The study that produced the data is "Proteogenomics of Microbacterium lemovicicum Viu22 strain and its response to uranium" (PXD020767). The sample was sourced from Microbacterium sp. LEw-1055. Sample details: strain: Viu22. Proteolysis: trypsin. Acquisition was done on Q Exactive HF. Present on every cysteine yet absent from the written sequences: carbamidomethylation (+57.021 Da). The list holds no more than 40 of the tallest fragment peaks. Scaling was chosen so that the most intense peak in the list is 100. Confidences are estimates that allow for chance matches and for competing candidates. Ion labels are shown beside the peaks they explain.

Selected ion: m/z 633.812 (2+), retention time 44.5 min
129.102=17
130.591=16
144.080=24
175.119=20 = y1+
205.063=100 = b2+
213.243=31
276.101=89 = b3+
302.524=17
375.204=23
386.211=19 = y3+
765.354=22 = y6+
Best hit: M(ox)GAIISYEPNR, probability 0.99
PTMs: oxidation on M1
Chemical formula: C54H87N15O18S
Monoisotopic mass: 1265.6074 Da
Share of listed intensity explained: 66%
Backbone bonds with an ion: 5 of 10
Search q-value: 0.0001
Precursor neutral mass: 1265.609 Da
Order not shown by the fragments: M1-G2, S6-E8, P9-N10